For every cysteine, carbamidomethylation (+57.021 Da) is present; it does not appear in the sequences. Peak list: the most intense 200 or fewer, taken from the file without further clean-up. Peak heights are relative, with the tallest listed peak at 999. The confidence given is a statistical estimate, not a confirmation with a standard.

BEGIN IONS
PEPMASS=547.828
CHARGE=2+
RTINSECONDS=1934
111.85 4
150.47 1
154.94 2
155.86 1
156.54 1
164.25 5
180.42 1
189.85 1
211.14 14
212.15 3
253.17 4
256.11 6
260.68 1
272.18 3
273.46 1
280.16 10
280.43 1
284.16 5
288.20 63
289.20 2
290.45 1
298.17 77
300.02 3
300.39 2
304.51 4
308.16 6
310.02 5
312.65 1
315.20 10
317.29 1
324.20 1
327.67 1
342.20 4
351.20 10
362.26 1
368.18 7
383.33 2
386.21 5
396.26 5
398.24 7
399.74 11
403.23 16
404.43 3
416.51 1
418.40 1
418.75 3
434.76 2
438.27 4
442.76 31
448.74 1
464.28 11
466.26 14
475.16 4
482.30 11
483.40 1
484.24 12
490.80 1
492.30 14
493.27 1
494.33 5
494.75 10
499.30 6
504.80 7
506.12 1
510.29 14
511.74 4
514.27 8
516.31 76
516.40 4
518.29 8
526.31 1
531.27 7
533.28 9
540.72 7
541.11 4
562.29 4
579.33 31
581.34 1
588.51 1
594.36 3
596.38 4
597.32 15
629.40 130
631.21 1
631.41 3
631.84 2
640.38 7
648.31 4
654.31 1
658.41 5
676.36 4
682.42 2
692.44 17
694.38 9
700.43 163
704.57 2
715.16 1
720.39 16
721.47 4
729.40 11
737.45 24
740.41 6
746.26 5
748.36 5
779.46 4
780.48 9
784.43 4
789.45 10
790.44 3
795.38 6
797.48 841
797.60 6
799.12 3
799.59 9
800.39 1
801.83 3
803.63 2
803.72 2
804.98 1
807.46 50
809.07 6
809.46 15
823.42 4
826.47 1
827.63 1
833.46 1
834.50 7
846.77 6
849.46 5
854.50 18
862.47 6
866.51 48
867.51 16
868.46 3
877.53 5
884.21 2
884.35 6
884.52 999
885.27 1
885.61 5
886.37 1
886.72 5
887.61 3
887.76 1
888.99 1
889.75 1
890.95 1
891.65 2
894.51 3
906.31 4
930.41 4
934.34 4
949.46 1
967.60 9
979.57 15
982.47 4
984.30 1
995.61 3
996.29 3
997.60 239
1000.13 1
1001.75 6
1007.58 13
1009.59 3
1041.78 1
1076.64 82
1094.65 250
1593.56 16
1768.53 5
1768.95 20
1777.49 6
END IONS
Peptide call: PLSPALIDLR (prob. 0.99)
PTMs: none
Theoretical neutral mass: 1093.6495 Da
Explained intensity: 81%
Bond coverage: 8 of 9
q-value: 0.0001
Protein: tRNA-binding domain-containing protein (PDIGIT_LOCUS1919, A0A9W4XHN4)
Residues: 323-332
Species: Periconia digitata
Stretches of unproven order: L9-R10
Marked peaks: y2 at 288.20; y3 at 403.23; y4 at 516.31; y5 at 629.40; y5²⁺ at 315.20; y6 at 700.43; y7 at 797.48; y8 at 884.52; y8²⁺ at 442.76; y9 at 997.60; y9²⁺ at 499.30; b2 at 211.14; b3 at 298.17; b5 at 466.26; b7 at 692.44; b8 at 807.46; y3-NH3 at 386.21; y6-H2O at 682.42; y6-NH3²⁺ at 342.20; y7-H2O at 779.46; y8-H2O at 866.51; y9-H2O at 979.57; b3-H2O at 280.16; b8-H2O at 789.45; a5 at 438.27; prec at 1094.65; int. PALID at 510.29; b2+i at 212.15; y8-H2O+i at 867.51

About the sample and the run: The sample under study is from Periconia digitata. Sample conditions: strain: Y3 (CNCM I-4278); material: mycelium. The enzyme used for digestion was trypsin. The instrument used was timsTOF Pro.